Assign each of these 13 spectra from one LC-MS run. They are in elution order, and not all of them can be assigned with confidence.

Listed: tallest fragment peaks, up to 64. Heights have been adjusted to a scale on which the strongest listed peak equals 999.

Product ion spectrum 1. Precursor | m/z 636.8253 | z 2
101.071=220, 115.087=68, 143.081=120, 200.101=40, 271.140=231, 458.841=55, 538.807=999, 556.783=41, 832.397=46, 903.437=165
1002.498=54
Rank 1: AAQVAQDEEIAK
Reliability: strong, 90%
Also possible: none found
Molecular formula: C53H89N15O21; Precursor mass error: +0.2 ppm; Share of listed intensity explained: 46%
Fragment matches: 832.397: y7; 903.437: y8; 1002.498: y9; 143.081: b2; 271.140: b3; 556.783: y10-H2O²⁺; 115.087: a2; 101.071: Q immonium

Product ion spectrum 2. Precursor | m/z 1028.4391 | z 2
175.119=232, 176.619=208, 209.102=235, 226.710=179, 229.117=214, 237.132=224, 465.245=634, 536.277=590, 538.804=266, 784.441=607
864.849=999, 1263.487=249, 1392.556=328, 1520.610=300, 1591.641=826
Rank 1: DLVHAQEEEEEEEEGQR
Reliability: strong, 90%
Also possible: none found
Molecular formula: C82H126N24O38; Precursor mass error: -1.4 ppm; Share of listed intensity explained: 79%
Fragment matches: 175.119: y1; 1263.487: y10; 1392.556: y11; 1520.610: y12; 1591.641: y13; 864.849: y14²⁺; 229.117: b2; 465.245: b4; 536.277: b5; 209.102: internal HA; 237.132: internal VH

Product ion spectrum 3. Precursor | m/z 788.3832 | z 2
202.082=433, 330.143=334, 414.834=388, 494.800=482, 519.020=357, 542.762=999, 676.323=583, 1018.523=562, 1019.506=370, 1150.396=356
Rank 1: SNQEVTQLSQEGQK
Reliability: strong, 90%
Also possible: none found
Molecular formula: C63H106N20O27; Precursor mass error: -1.1 ppm; Share of listed intensity explained: 39%
Fragment matches: 676.323: y6; 1018.523: y9; 202.082: b2; 330.143: b3

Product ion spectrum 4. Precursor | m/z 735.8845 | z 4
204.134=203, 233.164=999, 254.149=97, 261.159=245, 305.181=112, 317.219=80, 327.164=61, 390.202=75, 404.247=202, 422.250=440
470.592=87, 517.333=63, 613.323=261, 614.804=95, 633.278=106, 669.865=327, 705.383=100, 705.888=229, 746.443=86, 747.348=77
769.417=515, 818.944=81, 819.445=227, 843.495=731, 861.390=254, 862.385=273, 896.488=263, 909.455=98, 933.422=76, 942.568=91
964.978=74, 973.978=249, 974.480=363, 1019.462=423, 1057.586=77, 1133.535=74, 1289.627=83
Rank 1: KQSKPVTTPEEIAQVATISANGDEEIGK
Reliability: strong, 90%
Also possible: none found
Molecular formula: C125H210N34O47; Precursor mass error: +0.0 ppm; Share of listed intensity explained: 31%
Fragment matches: 204.134: y2; 317.219: y3; 747.348: y7; 861.390: y8; 1019.462: y10; 613.323: b11²⁺; 669.865: b12²⁺; 705.383: b13²⁺; 470.592: b13³⁺; 769.417: b14²⁺; 818.944: b15²⁺; 327.164: b3-NH3

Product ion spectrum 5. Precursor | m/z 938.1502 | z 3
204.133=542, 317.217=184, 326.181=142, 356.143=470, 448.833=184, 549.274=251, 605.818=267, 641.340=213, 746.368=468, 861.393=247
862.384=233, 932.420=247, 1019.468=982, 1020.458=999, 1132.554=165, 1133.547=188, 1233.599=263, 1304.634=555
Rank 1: QSKPVTTPEEIAQVATISANGDEEIGK
Reliability: strong, 90%
Also possible: none found
Molecular formula: C119H198N32O46; Precursor mass error: +5.3 ppm; Share of listed intensity explained: 69%
Fragment matches: 204.133: y2; 317.217: y3; 861.393: y8; 932.420: y9; 1019.468: y10; 1132.554: y11; 1233.599: y12; 1304.634: y13; 549.274: b10²⁺; 605.818: b11²⁺; 641.340: b12²⁺; 326.181: b3-H2O; 356.143: internal PEE

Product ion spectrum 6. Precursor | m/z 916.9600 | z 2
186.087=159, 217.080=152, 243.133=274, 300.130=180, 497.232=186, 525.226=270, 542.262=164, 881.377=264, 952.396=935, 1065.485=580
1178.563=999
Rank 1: IENANILIANTGMDTDK
Reliability: strong, 90%
Also possible: none found
Molecular formula: C76H129N21O29S; Precursor mass error: +3.7 ppm; Share of listed intensity explained: 96%
Fragment matches: 881.377: y8; 952.396: y9; 1065.485: y10; 1178.563: y11; 243.133: b2; 542.262: b5; 525.226: b5-NH3; 186.087: internal NA; 217.080: internal DT; 300.130: internal NAN

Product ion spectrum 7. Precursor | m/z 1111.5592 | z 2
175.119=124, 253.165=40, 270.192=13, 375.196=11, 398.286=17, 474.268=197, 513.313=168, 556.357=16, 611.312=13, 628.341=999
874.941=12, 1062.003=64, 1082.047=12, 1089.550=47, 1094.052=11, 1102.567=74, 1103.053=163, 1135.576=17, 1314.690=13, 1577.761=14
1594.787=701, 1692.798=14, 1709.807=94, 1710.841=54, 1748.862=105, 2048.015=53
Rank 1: LRKDDPFTNLNTAFDVAER
Reliability: very strong, 99%
Also possible: none found
Molecular formula: C97H152N28O32; Precursor mass error: -4.0 ppm; Share of listed intensity explained: 93%
Fragment matches: 175.119: y1; 375.196: y3; 474.268: y4; 1135.576: y10; 1594.787: y14; 1709.807: y15; 270.192: b2; 398.286: b3; 513.313: b4; 628.341: b5; 1314.690: b11; 1748.862: b15; 874.941: b15²⁺; 2048.015: b18; 1577.761: y14-NH3; 1692.798: y15-NH3; 253.165: b2-NH3; 611.312: b5-NH3; 1102.567: precursor-H2O²⁺; 1103.053: precursor-NH3²⁺

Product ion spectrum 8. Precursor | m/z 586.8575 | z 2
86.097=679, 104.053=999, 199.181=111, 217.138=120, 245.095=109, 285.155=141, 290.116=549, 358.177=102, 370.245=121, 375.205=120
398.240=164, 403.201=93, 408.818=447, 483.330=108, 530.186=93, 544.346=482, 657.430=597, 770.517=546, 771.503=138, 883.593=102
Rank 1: TGMIILGGGLIK
Reliability: strong, 90%
Also possible: none found
Molecular formula: C53H97N13O14S; Precursor mass error: +0.5 ppm; Share of listed intensity explained: 74%
Fragment matches: 544.346: y6; 657.430: y7; 770.517: y8; 883.593: y9; 290.116: b3; 403.201: b4; 375.205: a4; 285.155: internal LGGG; 86.097: L/I immonium; 104.053: M immonium

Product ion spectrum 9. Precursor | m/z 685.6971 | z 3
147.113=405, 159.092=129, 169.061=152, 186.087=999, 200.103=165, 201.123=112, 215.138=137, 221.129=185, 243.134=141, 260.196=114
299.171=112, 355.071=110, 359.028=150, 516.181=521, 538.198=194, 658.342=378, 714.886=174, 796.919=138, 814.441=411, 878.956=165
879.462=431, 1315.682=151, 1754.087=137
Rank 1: ANLEAQIAEAEERGELALK
Reliability: strong, 90%
Also possible: none found
Molecular formula: C87H147N25O32; Precursor mass error: +2.5 ppm; Share of listed intensity explained: 62%
Fragment matches: 147.113: y1; 260.196: y2; 1315.682: y12; 658.342: y12²⁺; 714.886: y13²⁺; 814.441: y15²⁺; 878.956: y16²⁺; 186.087: b2; 299.171: b3; 169.061: b2-NH3; 200.103: internal AQ; 215.138: internal LE-CO; 243.134: internal LE

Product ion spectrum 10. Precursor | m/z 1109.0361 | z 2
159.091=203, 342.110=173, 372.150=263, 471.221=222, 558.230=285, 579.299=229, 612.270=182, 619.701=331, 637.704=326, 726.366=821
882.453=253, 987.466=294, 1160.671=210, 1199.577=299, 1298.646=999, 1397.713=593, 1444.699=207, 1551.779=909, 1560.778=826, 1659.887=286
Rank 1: WGDAGAVYVVESTGVFTTTEK
Reliability: strong, 90%
Also possible: none found
Molecular formula: C100H149N23O34; Precursor mass error: -2.7 ppm; Share of listed intensity explained: 57%
Fragment matches: 579.299: y5; 726.366: y6; 882.453: y8; 1199.577: y11; 1298.646: y12; 1397.713: y13; 1560.778: y14; 558.230: b6; 159.091: W immonium

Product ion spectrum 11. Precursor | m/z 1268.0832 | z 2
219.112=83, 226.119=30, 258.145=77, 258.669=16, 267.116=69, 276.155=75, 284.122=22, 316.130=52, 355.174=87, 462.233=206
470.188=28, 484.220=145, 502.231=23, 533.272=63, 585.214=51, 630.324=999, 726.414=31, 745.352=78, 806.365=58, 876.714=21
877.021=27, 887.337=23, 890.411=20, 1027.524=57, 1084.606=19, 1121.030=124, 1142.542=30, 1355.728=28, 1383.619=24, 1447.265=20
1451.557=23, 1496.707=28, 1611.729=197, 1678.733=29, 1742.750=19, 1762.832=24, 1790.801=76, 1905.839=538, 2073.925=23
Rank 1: YMPQEDDWDRDLLLDPAWEK
Reliability: strong, 90%
Also possible: none found
Molecular formula: C114H163N27O37S; Precursor mass error: +3.7 ppm; Share of listed intensity explained: 79%
Fragment matches: 276.155: y2; 462.233: y3; 533.272: y4; 630.324: y5; 745.352: y6; 1084.606: y9; 1355.728: y11; 1121.030: y18²⁺; 1451.557: b11; 1790.801: b14; 1905.839: b15; 2073.925: b17; 258.145: y2-H2O; 267.116: a2; 226.119: internal PQ; 284.122: internal DPA; 316.130: internal WE; 355.174: internal PAW; 470.188: internal PQED; 484.220: internal PAWE; 585.214: internal PQEDD

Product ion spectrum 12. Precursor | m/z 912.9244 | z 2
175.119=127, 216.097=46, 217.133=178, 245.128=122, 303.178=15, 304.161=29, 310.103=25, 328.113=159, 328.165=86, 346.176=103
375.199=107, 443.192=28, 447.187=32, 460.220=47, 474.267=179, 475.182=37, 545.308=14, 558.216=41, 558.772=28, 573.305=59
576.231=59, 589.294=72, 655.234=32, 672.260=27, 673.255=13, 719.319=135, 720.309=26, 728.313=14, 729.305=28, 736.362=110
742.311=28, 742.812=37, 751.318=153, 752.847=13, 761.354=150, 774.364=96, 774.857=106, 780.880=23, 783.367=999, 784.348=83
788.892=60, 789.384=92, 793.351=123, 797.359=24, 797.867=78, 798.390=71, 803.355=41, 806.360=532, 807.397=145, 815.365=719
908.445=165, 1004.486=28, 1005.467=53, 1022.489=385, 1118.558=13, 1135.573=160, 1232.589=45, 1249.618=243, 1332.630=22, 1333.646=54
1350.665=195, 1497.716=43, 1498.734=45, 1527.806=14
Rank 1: DDPFTNLNTAFDVAER
Reliability: very strong, 99%
Also possible: none found
Molecular formula: C79H117N21O29; Precursor mass error: +0.9 ppm; Share of listed intensity explained: 42%
Fragment matches: 175.119: y1; 304.161: y2; 375.199: y3; 474.267: y4; 589.294: y5; 736.362: y6; 807.397: y7; 908.445: y8; 1022.489: y9; 1135.573: y10; 1249.618: y11; 1350.665: y12; 328.113: b3; 475.182: b4; 576.231: b5; 803.355: b7; 789.384: y7-H2O; 1004.486: y9-H2O; 1005.467: y9-NH3; 1232.589: y11-NH3; 1333.646: y12-NH3; 788.892: y14-H2O²⁺; 310.103: b3-H2O; 558.216: b5-H2O; 672.260: b6-H2O; 447.187: a4; 328.165: internal PFT-H2O; 346.176: internal PFT; 460.220: internal PFTN; 573.305: internal PFTNL

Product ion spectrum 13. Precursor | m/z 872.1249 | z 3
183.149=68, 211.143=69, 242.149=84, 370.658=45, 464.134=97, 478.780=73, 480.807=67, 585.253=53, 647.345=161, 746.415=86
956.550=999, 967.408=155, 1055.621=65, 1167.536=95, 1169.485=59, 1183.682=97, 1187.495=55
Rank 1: TSIEDQDELSSLLQVPLVTGTVNR
Reliability: weak, 60%
Also possible: none found
Fragment matches: 647.345: y6; 746.415: y7; 956.550: y9; 478.780: y9²⁺; 1055.621: y10; 1183.682: y11; 1187.495: b11-H2O; 183.149: internal PL-CO; 211.143: internal PL; 242.149: internal LQ

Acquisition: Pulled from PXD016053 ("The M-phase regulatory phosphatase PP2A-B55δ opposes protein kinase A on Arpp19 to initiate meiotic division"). The origin of the sample is Xenopus laevis. Digested with trypsin. The measurements were made on Q Exactive Plus.